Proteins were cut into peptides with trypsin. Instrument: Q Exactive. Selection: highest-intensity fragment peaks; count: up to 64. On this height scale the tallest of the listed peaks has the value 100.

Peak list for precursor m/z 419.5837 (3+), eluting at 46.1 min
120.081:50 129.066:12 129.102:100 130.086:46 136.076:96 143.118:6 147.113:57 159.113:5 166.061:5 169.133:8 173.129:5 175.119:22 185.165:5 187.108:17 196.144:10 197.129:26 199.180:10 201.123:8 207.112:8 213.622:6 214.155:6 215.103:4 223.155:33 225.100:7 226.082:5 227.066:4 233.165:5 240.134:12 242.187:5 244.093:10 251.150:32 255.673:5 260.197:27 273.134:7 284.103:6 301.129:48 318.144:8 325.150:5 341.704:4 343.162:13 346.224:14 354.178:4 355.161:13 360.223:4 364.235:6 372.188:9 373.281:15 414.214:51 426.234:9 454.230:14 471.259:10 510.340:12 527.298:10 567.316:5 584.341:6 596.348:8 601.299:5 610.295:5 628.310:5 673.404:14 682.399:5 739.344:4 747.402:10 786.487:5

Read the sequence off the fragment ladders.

Neutral precursor mass: 1255.729 Da, from m/z 419.5837 at charge 3+.

The y ladder begins at 19.018 (water plus a proton) and is read from the C-terminus:
y1 147.113: +128.095 = K
y2 260.197: +113.084 = L/I
y3 373.281: +113.084 = L/I
y4 510.340: +137.059 = H
y5 673.404: +163.064 = Y
y6 786.487: +113.083 = L/I
Remainder from the last y ion to MH+: 470.25 = a gap, left open

Reading from the N-terminal end, the b series starts at a proton (1.007):
b 372.188: +371.181 = a gap, left open
b 471.259: +99.071 = V
b 584.341: +113.082 = L/I
b 747.402: +163.061 = Y

These steps get as far as <gap 371.181>VLYHLLK, leaving the gaps open. Leu and Ile weigh the same, so both are written L.

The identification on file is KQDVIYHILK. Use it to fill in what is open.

KQD accounts for the 371.181 gap (calc. 371.180).
Calculated mass 1255.729 Da; observed 1255.729 Da.

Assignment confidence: 0.99
Matched peaks: 147.11 y1, 260.20 y2, 373.28 y3, 510.34 y4, 255.67 y4(2+), 673.40 y5, 786.49 y6, 372.19 b3, 471.26 b4, 584.34 b5, 747.40 b6, 129.10 y1-H2O, 130.09 y1-NH3, 242.19 y2-H2O, 240.13 b2-NH3, 120.08 b2-H2O(2+), 354.18 b3-H2O, 355.16 b3-NH3, 454.23 b4-NH3, 567.32 b5-NH3, 187.11 DV-CO internal, 215.10 DV internal, 223.16 HI-CO internal, 244.09 QD internal, 251.15 HI internal, 273.13 YH-CO internal, 301.13 YH internal, 343.16 QDV internal, 364.24 HIL internal, 414.21 IYH internal, 527.30 IYHI internal, 136.08 imm. Y